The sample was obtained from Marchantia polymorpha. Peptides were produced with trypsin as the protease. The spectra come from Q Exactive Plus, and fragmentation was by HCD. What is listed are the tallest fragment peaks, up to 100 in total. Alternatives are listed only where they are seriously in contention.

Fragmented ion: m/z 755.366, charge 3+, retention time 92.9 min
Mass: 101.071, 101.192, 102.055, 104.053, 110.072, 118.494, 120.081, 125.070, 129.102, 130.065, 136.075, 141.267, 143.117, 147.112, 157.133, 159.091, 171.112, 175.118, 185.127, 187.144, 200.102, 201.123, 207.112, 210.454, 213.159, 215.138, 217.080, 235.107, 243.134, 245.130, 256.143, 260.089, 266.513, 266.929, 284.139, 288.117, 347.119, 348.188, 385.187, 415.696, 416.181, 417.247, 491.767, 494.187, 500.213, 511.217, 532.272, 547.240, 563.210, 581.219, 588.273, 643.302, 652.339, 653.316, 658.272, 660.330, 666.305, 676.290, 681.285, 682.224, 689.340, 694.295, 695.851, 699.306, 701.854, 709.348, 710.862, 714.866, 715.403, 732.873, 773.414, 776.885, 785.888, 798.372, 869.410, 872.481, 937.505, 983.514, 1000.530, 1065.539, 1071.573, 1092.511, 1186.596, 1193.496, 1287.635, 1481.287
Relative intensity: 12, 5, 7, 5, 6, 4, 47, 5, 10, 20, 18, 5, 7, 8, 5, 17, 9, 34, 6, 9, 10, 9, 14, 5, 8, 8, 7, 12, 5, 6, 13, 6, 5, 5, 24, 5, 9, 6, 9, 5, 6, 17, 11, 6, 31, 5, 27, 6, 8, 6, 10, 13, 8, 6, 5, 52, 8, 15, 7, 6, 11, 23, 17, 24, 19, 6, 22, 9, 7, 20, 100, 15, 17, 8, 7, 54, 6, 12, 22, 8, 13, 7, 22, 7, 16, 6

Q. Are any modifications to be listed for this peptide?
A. Nope.

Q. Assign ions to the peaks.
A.
175.118: y1 +R
417.247: y3 +LE
532.272: y4 +D
660.330: y5 +Q
773.414: y6 +I
872.481: y7 +V
1000.530: y8 +Q
1071.573: y9 +A
1186.596: y10 +D
1287.635: y11 +T
785.888: y13^2 +PW
235.107: b2 +FS
494.187: b5 +SGD
581.219: b6 +S
694.295: b7 +L
1193.496: b11
643.302: y5-NH3
983.514: y8-NH3
491.767: y8-H2O^2
776.885: y13-H2O^2
563.210: b6-H2O
676.290: b7-H2O
207.112: a2
666.305: a7
200.102: internal-AQ
201.123: internal-SL
213.159: internal-VI
215.138: internal-LE-CO
217.080: internal-TD
243.134: internal-LE
256.143: internal-PW-CO
260.089: internal-SGD
284.139: internal-PW
288.117: internal-TDA
347.119: internal-SSGD
385.187: internal-PWT
500.213: internal-PWTD
699.306: internal-PWTDAQ
101.071: imm(Q)
102.055: imm(E)
120.081: imm(F)
159.091: imm(W)

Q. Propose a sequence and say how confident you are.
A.
#1 FSSGDSLPWTDAQVIQDLER 0.99

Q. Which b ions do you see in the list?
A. b2, b5, b6, b7 and b11.